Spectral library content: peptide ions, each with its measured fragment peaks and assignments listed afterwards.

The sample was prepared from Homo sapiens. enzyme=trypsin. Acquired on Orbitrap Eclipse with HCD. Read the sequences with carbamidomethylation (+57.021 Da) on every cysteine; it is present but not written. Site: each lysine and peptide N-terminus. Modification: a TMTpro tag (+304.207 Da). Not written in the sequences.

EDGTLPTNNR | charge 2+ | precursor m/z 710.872
```
112.586 : 6
112.589 : 7
112.592 : 6
112.602 : 6
118.754 : 7
118.757 : 8
118.772 : 6
118.812 : 6
118.825 : 6
125.443 : 5
125.446 : 8
125.449 : 5
125.462 : 6
140.638 : 7
140.653 : 6
149.307 : 6
149.351 : 5
158.750 : 5
158.762 : 6
158.766 : 5
175.118 : 14 y1
180.650 : 6
180.655 : 8
181.611 : 80
223.025 : 6
230.170 : 10
233.180 : 6
272.135 : 8 y2-NH3
289.161 : 7 y2
313.150 : 6 int PTN
386.177 : 9 y3-NH3
427.193 : 6 int PTNN
434.256 : 8 b1
541.271 : 8
549.283 : 21 b2
567.250 : 7
584.278 : 36 y5-NH3
601.305 : 21 y5
606.304 : 5 b3
701.865 : 7 prec-H2O²⁺
702.355 : 7 prec-NH3²⁺
707.352 : 26 b4
714.387 : 11 y6
792.440 : 6 a5
802.423 : 10 b5-H2O
820.436 : 26 b5
828.433 : 6
855.434 : 10 y8-NH3
872.457 : 100 y8
987.483 : 23 y9
1141.270 : 6
1191.564 : 8
1204.565 : 6
1216.574 : 7
1242.572 : 13
1245.582 : 10
1247.584 : 9
1248.585 : 11
1259.598 : 28
1260.597 : 61
1262.609 : 21
1263.605 : 38
1264.611 : 40
1265.615 : 45
```
Chance of being right: 99%

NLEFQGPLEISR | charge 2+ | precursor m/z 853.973
```
110.071 : 14
120.081 : 12 immonium F
136.076 : 9
138.055 : 33
155.082 : 9
158.092 : 8 y1-NH3
175.119 : 44 y1
181.611 : 69
183.149 : 9
186.076 : 9
204.087 : 19
211.144 : 9
213.087 : 10
226.119 : 10
230.170 : 28
233.180 : 11
243.026 : 28
245.125 : 12 y2-NH3
305.215 : 34 cleaved tag
327.680 : 18
340.187 : 14 int PLE
351.203 : 10
363.199 : 19
375.235 : 33 y3
379.198 : 9
390.304 : 10
391.263 : 12 a1
397.208 : 12 int GPLE
403.212 : 8
414.279 : 10
418.299 : 15
419.258 : 45 b1
442.273 : 24
448.252 : 10
451.320 : 22
497.270 : 12
504.346 : 10 a2
532.342 : 19 b2
539.316 : 13
549.376 : 9
633.389 : 13 a3
661.385 : 45 b3
714.414 : 19 y6
754.410 : 17 y7-NH3
771.436 : 32 y7
808.452 : 19 b4
899.492 : 14 y8
936.511 : 25 b5
982.443 : 9
993.532 : 27 b6
1046.562 : 57 y9
1175.604 : 27 y10
1288.688 : 20 y11
1385.703 : 12
1459.752 : 9
1477.775 : 17
1528.777 : 18
1532.792 : 14
1534.795 : 18
1545.802 : 54
1546.802 : 100
1549.813 : 59
1550.814 : 66
1551.820 : 92
```
Chance of being right: 99%